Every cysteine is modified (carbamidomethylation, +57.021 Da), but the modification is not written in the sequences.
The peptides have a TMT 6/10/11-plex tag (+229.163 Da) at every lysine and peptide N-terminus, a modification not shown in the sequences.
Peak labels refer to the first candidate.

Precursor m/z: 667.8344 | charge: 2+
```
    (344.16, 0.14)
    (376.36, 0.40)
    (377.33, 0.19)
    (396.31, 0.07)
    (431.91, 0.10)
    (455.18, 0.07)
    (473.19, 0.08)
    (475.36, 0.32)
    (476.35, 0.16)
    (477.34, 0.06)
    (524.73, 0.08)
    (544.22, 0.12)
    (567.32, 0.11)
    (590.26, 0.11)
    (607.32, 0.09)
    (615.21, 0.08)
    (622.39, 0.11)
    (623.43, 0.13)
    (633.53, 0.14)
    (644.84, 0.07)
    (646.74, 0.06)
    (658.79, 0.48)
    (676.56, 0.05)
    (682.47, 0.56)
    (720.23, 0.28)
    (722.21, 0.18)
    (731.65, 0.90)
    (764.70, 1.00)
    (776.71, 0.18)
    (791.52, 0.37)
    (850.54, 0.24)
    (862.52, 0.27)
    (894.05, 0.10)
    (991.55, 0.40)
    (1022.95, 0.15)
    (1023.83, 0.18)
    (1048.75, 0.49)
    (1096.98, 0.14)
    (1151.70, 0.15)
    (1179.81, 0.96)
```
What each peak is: 344.16 y3, 473.19 y4, 544.22 y5, 615.21 y6, 607.32 b3, 791.52 b5, 862.52 b6, 991.55 b7, 1048.75 b8, 1179.81 b9, 455.18 y4-H2O, 658.79 precursor-H2O^2+
Best candidate: ETFLAAEGMH
Probability correct: 0.99
Modified residues: only the fixed ones; Calculated mass: 1333.6539 Da; Mass error: +0.2 ppm; Share of listed intensity explained: 36%; Bonds covered: 7 of 9; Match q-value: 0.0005; Protein match: 60S ribosomal protein L8-3 (PAPYR_2809, A0ABQ8UP62); Residues: 567-576; Organism: Paratrimastix pyriformis; Neutral mass: 1333.654 Da; Termini: one end was not made by the enzyme; Residues the ladder does not order: E1-F3

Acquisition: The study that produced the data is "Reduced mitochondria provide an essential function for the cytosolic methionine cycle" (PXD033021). Taxon: Paratrimastix pyriformis. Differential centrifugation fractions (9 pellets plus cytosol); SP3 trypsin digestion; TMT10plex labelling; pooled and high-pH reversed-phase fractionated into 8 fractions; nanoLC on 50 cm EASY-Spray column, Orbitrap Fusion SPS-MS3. The sample: material: cells; tmt channels: differential centrifugation subcellular fractions (LOPIT). Enzyme used for proteolysis: trypsin. Setup: Orbitrap Fusion, CID. Fragments were measured at unit resolution, so match them within 0.5 m/z.